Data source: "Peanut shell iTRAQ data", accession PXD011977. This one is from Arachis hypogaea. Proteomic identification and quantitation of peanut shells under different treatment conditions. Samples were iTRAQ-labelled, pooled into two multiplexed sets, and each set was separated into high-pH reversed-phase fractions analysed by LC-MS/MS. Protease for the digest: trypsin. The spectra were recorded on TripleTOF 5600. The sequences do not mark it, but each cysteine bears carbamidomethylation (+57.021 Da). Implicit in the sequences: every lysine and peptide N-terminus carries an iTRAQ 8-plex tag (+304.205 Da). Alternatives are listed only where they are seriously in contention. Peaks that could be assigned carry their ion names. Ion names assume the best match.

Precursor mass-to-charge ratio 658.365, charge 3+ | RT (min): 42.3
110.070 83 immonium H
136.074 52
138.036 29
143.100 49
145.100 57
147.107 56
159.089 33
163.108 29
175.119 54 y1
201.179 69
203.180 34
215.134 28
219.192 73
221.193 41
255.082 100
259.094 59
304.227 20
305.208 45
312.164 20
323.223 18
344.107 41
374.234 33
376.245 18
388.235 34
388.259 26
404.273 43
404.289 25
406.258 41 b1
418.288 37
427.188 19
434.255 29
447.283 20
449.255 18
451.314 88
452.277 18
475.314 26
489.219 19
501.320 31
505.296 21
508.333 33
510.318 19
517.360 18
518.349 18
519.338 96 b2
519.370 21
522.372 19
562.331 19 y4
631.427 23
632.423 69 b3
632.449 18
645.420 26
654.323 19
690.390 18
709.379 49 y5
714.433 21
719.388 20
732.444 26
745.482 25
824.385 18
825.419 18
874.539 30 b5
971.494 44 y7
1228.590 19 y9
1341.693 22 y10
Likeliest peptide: TLLLEQFDFLHHR 90%; or TLLIEQFDFLHHR 10%
Modifications: only the fixed ones; Molecular formula: C85[13C]7H141N24[15N]O23; Calculated mass: 1972.0837 Da; Backbone bonds with an ion: 9 of 12; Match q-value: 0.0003; Measured neutral mass: 1972.073 Da; Order not shown by the fragments: F7-D8, L10-H12